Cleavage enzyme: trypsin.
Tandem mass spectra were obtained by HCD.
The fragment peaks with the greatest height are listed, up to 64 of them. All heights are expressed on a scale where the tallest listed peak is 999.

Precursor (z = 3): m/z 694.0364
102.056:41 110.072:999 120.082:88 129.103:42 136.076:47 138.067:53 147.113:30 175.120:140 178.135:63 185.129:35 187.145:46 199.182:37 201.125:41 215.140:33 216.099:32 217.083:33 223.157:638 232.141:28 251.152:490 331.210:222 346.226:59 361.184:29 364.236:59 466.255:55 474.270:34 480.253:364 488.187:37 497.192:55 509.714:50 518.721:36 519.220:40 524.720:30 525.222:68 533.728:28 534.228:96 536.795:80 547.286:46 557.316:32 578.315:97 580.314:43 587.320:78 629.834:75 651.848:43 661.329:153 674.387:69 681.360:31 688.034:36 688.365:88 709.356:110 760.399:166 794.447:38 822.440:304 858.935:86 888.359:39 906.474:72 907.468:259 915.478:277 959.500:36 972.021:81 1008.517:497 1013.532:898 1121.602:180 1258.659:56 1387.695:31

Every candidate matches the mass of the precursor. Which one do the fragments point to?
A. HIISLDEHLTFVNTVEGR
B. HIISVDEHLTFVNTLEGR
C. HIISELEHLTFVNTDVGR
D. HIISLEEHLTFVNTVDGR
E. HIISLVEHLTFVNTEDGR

Candidate C. Number of matched b and y ions: 10 for A, 9 for B, 23 for C, 21 for D and 7 for E.

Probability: 99%
Peaks accounted for: 110.072 immonium H, 223.157 a2, 1008.517 y9, 251.152 b2, 480.253 b8++, 822.440 b7, 915.478 y16++, 907.468 y8, 331.210 y3, 1121.602 y10, 760.399 y7, 661.329 y6, 175.120 y1, 578.315 b10-H2O++, 120.082 immonium F, 688.365 precursor-NH3+++, 858.935 y15++, 972.021 y17++, 536.795 b9++, 587.320 b10++, 629.834 y11++, 906.474 y16-H2O++, 346.226 b3-H2O, 364.236 b3, 1258.659 y11, 547.286 y5, 187.145 internal-LT-CO, 580.314 b5, 651.848 b11-H2O++, 102.056 immonium E, 201.125 internal-IS, 794.447 a7, 959.500 b8, 688.034 precursor-H2O+++, 217.083 internal-SE, 215.140 internal-LT, 216.099 internal-NT, 1387.695 y12, 232.141 y2